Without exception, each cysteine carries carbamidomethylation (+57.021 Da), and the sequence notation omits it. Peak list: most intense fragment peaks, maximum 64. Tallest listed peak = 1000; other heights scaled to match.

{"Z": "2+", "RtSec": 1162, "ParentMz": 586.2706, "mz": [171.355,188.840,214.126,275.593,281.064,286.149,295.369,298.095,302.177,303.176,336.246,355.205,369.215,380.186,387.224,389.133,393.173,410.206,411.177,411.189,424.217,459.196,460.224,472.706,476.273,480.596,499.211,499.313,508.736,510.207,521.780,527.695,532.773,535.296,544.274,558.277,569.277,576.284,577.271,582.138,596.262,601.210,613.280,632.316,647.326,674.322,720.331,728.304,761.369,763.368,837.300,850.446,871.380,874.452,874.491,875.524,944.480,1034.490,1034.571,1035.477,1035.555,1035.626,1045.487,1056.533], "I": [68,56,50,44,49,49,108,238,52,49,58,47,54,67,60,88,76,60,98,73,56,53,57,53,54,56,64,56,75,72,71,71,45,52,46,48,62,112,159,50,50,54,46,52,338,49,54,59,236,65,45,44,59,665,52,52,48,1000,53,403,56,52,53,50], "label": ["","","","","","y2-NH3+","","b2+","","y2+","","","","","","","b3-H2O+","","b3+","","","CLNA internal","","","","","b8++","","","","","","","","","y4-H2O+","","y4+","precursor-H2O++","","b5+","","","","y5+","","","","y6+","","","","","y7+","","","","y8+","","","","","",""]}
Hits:
1) HCLNACIQR (confident)
Share of listed intensity explained: 51% | Bond coverage: 7 of 8 | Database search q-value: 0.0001 | Protein's organism: Homo sapiens | Measured neutral mass: 1170.527 Da | Residues whose order the peaks leave open: C6-I7

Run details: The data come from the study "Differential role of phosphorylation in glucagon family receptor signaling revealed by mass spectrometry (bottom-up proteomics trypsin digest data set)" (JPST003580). The sample was obtained from Homo sapiens. Sample details: strain: FreeStyle 293-F; material: cells; treatment: vehicle (DMSO); time: 10 min. The proteins underwent trypsin digestion.